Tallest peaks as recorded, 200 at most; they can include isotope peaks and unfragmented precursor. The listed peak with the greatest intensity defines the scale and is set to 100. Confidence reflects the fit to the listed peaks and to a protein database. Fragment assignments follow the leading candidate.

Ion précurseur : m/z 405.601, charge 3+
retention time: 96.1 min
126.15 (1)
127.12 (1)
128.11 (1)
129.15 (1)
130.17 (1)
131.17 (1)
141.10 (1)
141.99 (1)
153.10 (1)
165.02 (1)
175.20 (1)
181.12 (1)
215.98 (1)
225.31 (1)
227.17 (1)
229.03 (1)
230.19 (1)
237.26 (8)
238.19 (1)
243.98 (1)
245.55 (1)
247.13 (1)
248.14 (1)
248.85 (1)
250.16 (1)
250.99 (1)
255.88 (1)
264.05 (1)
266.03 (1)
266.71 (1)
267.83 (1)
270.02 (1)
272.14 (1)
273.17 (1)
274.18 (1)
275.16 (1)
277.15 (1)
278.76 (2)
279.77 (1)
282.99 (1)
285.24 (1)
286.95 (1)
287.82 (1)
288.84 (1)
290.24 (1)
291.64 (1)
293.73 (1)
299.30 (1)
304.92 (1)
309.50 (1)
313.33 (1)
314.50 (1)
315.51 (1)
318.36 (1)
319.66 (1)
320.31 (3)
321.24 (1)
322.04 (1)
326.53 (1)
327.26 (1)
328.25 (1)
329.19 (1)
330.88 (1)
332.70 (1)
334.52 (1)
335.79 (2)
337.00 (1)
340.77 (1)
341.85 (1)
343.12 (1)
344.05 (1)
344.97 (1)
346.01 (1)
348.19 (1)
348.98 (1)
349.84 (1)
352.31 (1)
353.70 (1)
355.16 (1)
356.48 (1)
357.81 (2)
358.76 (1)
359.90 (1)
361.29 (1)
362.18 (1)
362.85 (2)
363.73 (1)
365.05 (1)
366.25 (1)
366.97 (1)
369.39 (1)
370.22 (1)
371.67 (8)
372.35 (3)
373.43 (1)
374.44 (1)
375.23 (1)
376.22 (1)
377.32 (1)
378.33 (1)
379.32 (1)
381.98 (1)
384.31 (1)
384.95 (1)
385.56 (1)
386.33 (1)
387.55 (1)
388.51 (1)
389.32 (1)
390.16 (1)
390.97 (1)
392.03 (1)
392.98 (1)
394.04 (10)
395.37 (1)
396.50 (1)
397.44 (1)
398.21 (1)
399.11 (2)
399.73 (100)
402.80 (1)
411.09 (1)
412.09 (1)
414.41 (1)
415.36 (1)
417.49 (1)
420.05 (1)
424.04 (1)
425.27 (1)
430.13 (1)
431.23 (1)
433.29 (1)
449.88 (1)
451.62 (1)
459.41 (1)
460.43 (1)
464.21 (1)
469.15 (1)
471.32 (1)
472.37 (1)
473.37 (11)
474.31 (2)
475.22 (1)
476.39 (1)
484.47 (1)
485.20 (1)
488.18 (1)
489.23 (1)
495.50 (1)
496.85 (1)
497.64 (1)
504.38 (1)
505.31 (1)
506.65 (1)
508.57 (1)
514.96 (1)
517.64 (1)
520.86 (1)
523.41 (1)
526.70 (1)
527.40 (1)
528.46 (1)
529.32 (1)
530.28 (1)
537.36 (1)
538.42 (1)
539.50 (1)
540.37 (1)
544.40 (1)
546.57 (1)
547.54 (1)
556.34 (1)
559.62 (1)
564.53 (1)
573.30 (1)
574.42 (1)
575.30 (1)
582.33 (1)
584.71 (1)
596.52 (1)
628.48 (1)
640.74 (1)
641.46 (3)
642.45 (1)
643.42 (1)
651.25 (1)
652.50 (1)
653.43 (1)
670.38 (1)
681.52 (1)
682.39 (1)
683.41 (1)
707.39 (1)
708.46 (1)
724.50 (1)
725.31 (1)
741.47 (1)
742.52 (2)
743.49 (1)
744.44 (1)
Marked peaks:
473.37 y2 +PK[TMT6plex]
237.26 y2^2
641.46 b4
742.52 b5 +T
371.67 b5^2
362.85 b5-H2O^2
399.73 parent-H2O^3
474.31 y2 iso1
642.45 b4 iso1
743.49 b5 iso1
Proposed peptides:
1) [TMT6plex]-LALNTPK[TMT6plex]	95%
Modified residues: a TMT 6/10/11-plex tag on the N-terminus and a TMT 6/10/11-plex tag on K7
Formula: C50[13C]8H101N11[15N]2O14
Theoretical neutral mass: 1213.7800 Da
Share of listed intensity explained: 71%
Bonds covered: 2 of 6
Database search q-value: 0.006
Protein match: Signal-induced proliferation-associated 1-like protein 3 (SIPA1L3, O60292)

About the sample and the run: The sample originates from Homo sapiens. Proteolysis: trypsin. Precursors were fragmented using CID; instrument: Orbitrap Fusion. Expect fragment mass errors of up to 0.5 m/z.